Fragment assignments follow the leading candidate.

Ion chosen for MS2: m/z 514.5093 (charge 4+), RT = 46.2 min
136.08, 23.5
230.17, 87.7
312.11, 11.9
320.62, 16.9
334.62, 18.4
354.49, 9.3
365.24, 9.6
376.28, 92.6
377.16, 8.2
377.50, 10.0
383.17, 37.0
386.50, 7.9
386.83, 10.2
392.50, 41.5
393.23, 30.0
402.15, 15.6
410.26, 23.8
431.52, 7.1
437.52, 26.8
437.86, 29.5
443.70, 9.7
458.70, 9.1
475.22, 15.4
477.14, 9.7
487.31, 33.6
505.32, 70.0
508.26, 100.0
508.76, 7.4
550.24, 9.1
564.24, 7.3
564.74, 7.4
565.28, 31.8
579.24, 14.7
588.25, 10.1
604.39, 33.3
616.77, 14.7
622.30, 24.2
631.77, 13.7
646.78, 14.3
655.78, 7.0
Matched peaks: no assignments
Suggested sequence: unidentified

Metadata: This one is from Mus musculus. Sample conditions: strain: C57BL/6 background; material: tibialis anterior muscle; health: mixed: healthy and Duchenne muscular dystrophy models; time: 80 weeks of age; multiplexed genotypes: wild type, mdx, mdx52 (3 mice each); fraction: IEF fraction 39. The digestion used trypsin. Spectra from Q Exactive, fragmentation method HCD.